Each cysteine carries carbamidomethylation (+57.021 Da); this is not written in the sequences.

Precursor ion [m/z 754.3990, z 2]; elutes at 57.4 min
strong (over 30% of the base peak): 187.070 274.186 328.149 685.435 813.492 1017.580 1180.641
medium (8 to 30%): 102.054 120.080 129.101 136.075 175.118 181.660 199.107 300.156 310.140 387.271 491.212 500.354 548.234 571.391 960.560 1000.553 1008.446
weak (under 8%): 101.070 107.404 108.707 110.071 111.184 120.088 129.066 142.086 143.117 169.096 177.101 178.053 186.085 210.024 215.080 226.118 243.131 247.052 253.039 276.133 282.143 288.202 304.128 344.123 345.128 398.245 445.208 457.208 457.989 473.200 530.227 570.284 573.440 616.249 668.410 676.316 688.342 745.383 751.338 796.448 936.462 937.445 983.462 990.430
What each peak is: {"175.12": "y1 +R", "274.19": "y2 +V", "387.27": "y3 +I", "500.35": "y4 +L", "571.39": "y5 +A", "685.44": "y6 +N", "813.49": "y7 +Q", "960.56": "y8 +F", "1017.58": "y9 +G", "1180.64": "y10 +Y", "142.09": "b1 +(+27.99)-L", "199.11": "b2 +G", "328.15": "b3 +E", "491.21": "b4 +Y", "548.23": "b5 +G", "1008.45": "b9", "668.41": "y6-NH3", "1000.55": "y9-NH3", "310.14": "b3-H2O", "473.20": "b4-H2O", "530.23": "b5-H2O", "990.43": "b9-H2O", "300.16": "a3", "186.09": "int. NA", "187.07": "int. GE", "276.13": "int. FQ", "101.07": "imm. Q", "102.05": "imm. E", "120.08": "imm. F", "136.08": "imm. Y"}
Top candidate: (+27.99)-LGEYGFQNALIVR
Posterior probability: 70%
Alternative assignments: (+27.99)-LGEYGFQNAILVR (confidence 15%)
Leucine and isoleucine cannot be told apart here.
Measured neutral mass: 1506.783 Da

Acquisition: Species sampled: Mus musculus. Sample conditions: material: keratinocytes; genotype: Cre-inducible TurboID-MAP3K1 transgenic. The enzyme used for digestion was trypsin. Instrument = Orbitrap Eclipse; fragmentation = HCD.